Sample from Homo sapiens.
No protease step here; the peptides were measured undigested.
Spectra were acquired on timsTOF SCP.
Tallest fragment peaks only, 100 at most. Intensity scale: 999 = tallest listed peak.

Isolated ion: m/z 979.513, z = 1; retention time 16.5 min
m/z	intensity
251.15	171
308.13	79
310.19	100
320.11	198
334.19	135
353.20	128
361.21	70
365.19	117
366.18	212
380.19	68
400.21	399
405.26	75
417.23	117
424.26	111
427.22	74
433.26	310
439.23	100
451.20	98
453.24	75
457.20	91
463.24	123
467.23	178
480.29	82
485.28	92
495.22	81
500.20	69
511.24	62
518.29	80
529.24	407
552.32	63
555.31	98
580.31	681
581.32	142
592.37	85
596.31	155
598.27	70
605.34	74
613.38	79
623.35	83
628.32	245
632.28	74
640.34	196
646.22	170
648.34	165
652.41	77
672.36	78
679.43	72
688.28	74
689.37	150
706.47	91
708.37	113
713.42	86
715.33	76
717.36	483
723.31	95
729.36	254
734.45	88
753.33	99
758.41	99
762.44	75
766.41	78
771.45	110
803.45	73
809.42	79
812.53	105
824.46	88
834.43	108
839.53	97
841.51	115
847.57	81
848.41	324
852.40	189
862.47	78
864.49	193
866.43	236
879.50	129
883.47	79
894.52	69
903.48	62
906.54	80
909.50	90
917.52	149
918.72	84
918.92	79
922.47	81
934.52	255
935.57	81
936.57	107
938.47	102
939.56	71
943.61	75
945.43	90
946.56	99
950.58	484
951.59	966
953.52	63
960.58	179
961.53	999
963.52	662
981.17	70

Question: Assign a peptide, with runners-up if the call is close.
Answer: IHTVEHMI
Estimated confidence: 0.99

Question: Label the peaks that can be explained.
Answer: 580.31 -> b5 | 717.36 -> b6 | 529.24 -> y4 | 400.21 -> y3 | 848.41 -> b7 | 433.26 -> b4-H2O | 729.36 -> y6 | 628.32 -> y5 | 866.43 -> y7 | 366.18 -> internal VEH | 467.23 -> internal HTVE | 251.15 -> b2 | 689.37 -> a6 | 581.32 -> b5 M+1 | 552.32 -> a5 | 511.24 -> y4-H2O

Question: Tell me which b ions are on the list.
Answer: b2, b5, b6 and b7.